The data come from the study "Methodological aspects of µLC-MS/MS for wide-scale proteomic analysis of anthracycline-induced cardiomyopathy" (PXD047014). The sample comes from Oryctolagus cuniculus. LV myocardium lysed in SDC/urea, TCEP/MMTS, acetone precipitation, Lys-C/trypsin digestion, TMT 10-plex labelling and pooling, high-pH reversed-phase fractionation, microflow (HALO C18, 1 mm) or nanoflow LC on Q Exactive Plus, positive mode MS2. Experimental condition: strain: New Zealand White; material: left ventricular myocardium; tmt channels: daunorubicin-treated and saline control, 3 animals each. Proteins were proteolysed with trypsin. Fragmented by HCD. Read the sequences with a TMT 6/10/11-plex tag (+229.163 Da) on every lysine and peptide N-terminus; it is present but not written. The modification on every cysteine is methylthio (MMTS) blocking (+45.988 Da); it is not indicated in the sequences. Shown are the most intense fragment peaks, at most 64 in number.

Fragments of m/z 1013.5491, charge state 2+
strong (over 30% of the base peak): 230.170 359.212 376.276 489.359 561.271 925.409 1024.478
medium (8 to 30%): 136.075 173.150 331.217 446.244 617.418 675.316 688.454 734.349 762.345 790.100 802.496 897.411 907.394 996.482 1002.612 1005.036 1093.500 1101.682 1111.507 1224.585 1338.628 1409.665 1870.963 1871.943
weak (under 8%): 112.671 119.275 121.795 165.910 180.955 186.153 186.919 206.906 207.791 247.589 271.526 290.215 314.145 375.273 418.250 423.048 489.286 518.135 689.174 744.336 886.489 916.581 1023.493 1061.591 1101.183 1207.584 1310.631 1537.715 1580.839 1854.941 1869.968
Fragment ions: y1 376.276; y2 489.359; y3 617.418; y4 688.454; y5 802.496; y7 1002.612; y8 1101.682; y12 1580.839; b1 359.212; b2 446.244; b3 561.271; b4 675.316; b5 762.345; b6 925.409; b7 1024.478; b8 1111.507; b9 1224.585; b10 1338.628; b11 1409.665; b5-H2O 744.336; b6-H2O 907.394; b8-H2O 1093.500; a1 331.217; a2 418.250; a5 734.349; a6 897.411; a7 996.482; prec-NH3++ 1005.036; internal-NAQ 314.145; imm. Y 136.075; tag ion 230.170
Rank 1: ESDNSYVSLNAQLK [99%]
Theoretical neutral mass: 2025.0784 Da | Precursor mass error: +2.6 ppm | Share of listed intensity explained: 79% | Backbone bonds with an ion: 13 of 13 | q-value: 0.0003 | Protein: C-reactive protein (CRP, P02742) | Residues whose order the peaks leave open: none